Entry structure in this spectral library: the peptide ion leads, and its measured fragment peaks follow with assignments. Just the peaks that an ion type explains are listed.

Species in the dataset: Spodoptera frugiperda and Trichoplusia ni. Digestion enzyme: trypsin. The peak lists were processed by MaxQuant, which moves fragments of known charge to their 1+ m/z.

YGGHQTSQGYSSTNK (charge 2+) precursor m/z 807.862
129.102	22	y1-H2O
136.075	10	imm Y
147.113	6	y1
261.155	12	y2
387.177	25	a4
415.173	22	b4
449.234	12	y4
536.269	21	y5
543.236	24	b5
644.276	8	b6
756.347	7	y7
971.436	21	y9
1072.489	26	y10
1079.459	8	b10
1183.527	11	y11-NH3
1200.547	37	y11
1614.714	100	p
Confidence: 99%

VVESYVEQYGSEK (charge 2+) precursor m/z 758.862
136.076	13	imm Y
147.113	2	y1
171.149	96	a2
199.072	5	int. ES-H2O
199.144	53	b2
201.124	4	int. VE-CO
217.082	4	int. ES
223.108	2	int. SY-CO
229.119	13	int. VE
235.145	5	int. YV-CO
251.103	5	int. SY
258.110	3	int. EQ
263.140	3	int. YV
298.141	2	int. VES-H2O
300.192	2	a3
316.150	5	int. VES
328.187	8	b3
350.171	5	int. SYV
357.177	5	int. VEQ
362.134	9	int. ESY-H2O
363.188	10	y3
380.146	7	int. ESY
397.210	6	b4-H2O
415.219	5	b4
420.209	27	y4
479.215	8	int. VESY
550.285	2	a5
560.273	5	b5-H2O
578.282	4	b5
583.274	41	y5
693.320	2	y6-H2O
694.305	18	y6-NH3
711.332	26	y6
822.361	17	y7-H2O
840.374	73	y7
939.444	64	y8
1102.507	44	y9
1171.521	6	y10-H2O
1189.539	70	y10
1300.578	23	y11-H2O
1318.581	100	y11
1417.648	7	y12
Confidence: 99%